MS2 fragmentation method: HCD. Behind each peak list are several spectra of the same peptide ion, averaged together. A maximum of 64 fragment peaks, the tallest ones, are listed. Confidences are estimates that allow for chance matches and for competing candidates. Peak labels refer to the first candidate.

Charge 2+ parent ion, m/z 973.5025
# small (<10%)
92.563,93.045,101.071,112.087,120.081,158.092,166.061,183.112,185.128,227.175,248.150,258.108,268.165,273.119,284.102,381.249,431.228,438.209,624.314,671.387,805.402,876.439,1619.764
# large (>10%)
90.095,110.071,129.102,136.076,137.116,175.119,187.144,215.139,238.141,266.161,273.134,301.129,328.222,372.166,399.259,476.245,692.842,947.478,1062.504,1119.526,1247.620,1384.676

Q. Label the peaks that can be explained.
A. 175.119 y(1) | 476.245 y(4) | 805.402 y(7) | 876.439 y(8) | 947.478 y(9) | 1062.504 y(10) | 1119.526 y(11) | 1247.620 y(12) | 624.314 y(12)++ | 1384.676 y(13) | 692.842 y(13)++ | 215.139 b(2) | 328.222 b(3) | 399.259 b(4) | 158.092 y(1)-NH3 | 273.119 y(2)-NH3 | 381.249 b(4)-H2O | 187.144 a(2) | 185.128 internal IA | 227.175 internal LI | 258.108 internal DAA | 266.161 internal HK | 273.134 internal YH-CO | 301.129 internal YH | 372.166 internal AYH | 438.209 internal HKGD | 110.071 H immonium | 112.087 R-NH3 immonium | 136.076 Y immonium

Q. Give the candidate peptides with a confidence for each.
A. TLIAYHKGDAATVESVDR
Confidence: 0.99